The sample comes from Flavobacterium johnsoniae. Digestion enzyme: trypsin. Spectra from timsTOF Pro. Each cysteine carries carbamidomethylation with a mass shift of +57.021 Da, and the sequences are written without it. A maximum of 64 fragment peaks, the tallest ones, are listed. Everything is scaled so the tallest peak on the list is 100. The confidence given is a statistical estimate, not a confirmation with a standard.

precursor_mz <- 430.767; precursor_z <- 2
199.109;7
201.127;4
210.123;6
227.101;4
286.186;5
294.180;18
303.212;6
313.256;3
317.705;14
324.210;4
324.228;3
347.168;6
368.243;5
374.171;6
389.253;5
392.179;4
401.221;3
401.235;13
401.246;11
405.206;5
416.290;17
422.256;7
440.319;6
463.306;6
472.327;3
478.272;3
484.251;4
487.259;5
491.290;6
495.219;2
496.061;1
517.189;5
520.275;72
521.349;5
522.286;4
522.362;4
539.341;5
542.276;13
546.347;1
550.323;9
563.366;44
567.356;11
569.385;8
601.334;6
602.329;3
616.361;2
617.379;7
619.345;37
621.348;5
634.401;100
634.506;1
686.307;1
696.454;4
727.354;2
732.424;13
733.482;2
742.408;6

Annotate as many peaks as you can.
ion	m/z
y2	294.180
y4	520.275
y5	619.345
y6	732.424
b5	567.356
y3-H2O	405.206
y5-H2O	601.334
y5-NH3	602.329
b3-NH3	324.228
b5-NH3	550.323
a3	313.256
parent-NH3^2+	422.256
internal-PEF	374.171

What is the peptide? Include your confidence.
KIVPEFK
Confidence: 95%

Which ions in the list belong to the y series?
y2, y4, y5 and y6.

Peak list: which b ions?
b5.

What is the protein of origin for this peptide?
Polysaccharide biosynthesis protein (BKM63_02995, A0A1J7CBR6), residues 638 to 644 (not unique: other genes encoding it, 1).